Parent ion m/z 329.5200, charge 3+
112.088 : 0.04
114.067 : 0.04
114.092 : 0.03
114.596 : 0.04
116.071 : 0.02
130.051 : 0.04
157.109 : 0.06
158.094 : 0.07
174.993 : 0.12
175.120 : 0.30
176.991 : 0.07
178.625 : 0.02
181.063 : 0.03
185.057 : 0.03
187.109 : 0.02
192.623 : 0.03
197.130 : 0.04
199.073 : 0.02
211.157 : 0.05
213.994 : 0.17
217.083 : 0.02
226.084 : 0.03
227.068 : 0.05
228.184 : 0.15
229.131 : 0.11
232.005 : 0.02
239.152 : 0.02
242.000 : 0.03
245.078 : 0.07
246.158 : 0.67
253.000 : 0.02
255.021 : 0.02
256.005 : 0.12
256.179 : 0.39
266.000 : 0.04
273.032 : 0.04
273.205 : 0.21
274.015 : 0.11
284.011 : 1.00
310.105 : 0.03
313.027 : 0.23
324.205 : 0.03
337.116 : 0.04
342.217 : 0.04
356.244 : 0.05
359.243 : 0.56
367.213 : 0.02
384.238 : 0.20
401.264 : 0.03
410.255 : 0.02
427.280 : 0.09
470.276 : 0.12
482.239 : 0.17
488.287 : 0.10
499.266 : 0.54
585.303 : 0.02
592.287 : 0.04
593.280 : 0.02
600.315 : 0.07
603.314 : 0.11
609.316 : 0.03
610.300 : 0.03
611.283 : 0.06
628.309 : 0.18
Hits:
1) RVQDELAR (prob. 99%)
PTMs: none | Elemental formula: C40H71N15O14 | Precursor mass error: +7.8 ppm | Taxon: Homo sapiens | Precursor neutral mass: 985.538 Da
Explained peaks:
112.088 : 0.04 <imm R-NH3>
114.067 : 0.04 <none>
114.092 : 0.03 <none>
114.596 : 0.04 <none>
116.071 : 0.02 <none>
130.051 : 0.04 <none>
157.109 : 0.06 <y1-H2O>
158.094 : 0.07 <y1-NH3>
174.993 : 0.12 <none>
175.120 : 0.30 <y1>
176.991 : 0.07 <none>
178.625 : 0.02 <none>
181.063 : 0.03 <none>
185.057 : 0.03 <none>
187.109 : 0.02 <none>
192.623 : 0.03 <b3²⁺>
197.130 : 0.04 <none>
199.073 : 0.02 <none>
211.157 : 0.05 <none>
213.994 : 0.17 <none>
217.083 : 0.02 <DE-CO internal>
226.084 : 0.03 <none>
227.068 : 0.05 <DE-H2O internal>
228.184 : 0.15 <a2>
229.131 : 0.11 <y2-NH3>
232.005 : 0.02 <none>
239.152 : 0.02 <b2-NH3>
242.000 : 0.03 <none>
245.078 : 0.07 <DE internal>
246.158 : 0.67 <y2>
253.000 : 0.02 <none>
255.021 : 0.02 <none>
256.005 : 0.12 <none>
256.179 : 0.39 <b2>
266.000 : 0.04 <none>
273.032 : 0.04 <none>
273.205 : 0.21 <none>
274.015 : 0.11 <none>
284.011 : 1.00 <none>
310.105 : 0.03 <none>
313.027 : 0.23 <none>
324.205 : 0.03 <none>
337.116 : 0.04 <none>
342.217 : 0.04 <y3-NH3>
356.244 : 0.05 <a3>
359.243 : 0.56 <y3>
367.213 : 0.02 <b3-NH3>
384.238 : 0.20 <b3>
401.264 : 0.03 <none>
410.255 : 0.02 <none>
427.280 : 0.09 <none>
470.276 : 0.12 <y4-H2O>
482.239 : 0.17 <b4-NH3>
488.287 : 0.10 <y4>
499.266 : 0.54 <b4>
585.303 : 0.02 <y5-H2O>
592.287 : 0.04 <none>
593.280 : 0.02 <none>
600.315 : 0.07 <a5>
603.314 : 0.11 <y5>
609.316 : 0.03 <none>
610.300 : 0.03 <b5-H2O>
611.283 : 0.06 <b5-NH3>
628.309 : 0.18 <b5>

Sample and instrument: This one is from Homo sapiens. Protease used: trypsin. The experiment used HCD for fragmentation.